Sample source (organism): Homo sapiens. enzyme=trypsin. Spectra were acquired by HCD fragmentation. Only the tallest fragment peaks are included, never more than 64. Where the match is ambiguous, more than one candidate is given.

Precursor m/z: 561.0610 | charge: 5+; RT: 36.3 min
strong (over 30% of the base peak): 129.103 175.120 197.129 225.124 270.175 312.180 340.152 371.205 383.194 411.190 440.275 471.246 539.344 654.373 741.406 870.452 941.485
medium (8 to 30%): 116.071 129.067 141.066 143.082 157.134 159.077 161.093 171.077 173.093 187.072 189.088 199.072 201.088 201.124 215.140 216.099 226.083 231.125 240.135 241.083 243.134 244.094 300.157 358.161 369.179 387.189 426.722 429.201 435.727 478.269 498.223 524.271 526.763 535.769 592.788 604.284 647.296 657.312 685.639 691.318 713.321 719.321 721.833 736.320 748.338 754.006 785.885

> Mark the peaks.
y1 +R = 175.120, y2 +H = 312.180, y3 +K = 440.275, y4 +V = 539.344, y4++ = 270.175, y5 +D = 654.373, y6 +S = 741.406, y6++ = 371.205, y7 +E = 870.452, y7++ = 435.727, y8 +A = 941.485, y8++ = 471.246, y9++ +E = 535.769, y10++ +N = 592.788, y11++ +E = 657.312, y12++ +E = 721.833, y13++ +K = 785.885, y17+++ = 691.318, y19+++ +ST = 754.006, b2 +EL = 243.134, b3 +D = 358.161, b4 +A = 429.201, y7-H2O++ = 426.722, y9-H2O++ = 526.763, y12-NH3++ = 713.321, b2-H2O = 225.124, b3-H2O = 340.152, b4-H2O = 411.190, b5-H2O = 524.271, a2 = 215.140, int DA-CO = 159.077, int ST-CO = 161.093, int ST-H2O = 171.077, int EA-CO = 173.093, int DA = 187.072, int ST = 189.088, int EA = 201.088, int IS = 201.124, int TN = 216.099, int NE-H2O = 226.083, int NE = 244.094, int LDA = 300.157, int EEK-H2O = 369.179, int EEK = 387.189

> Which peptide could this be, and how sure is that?
ELDAISTNEEEKEENEAESDVKHR [99%]

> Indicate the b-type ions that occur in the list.
b2, b3 and b4.

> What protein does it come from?
DNA primase small subunit (PRIM1, P49642), residues 356 to 379.

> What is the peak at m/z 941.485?
At m/z 941.485: y8, corresponding to the last 8 residues (AESDVKHR), charge 1+.

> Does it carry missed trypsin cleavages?
Missed cleavage count: 2; located after K12 and K22.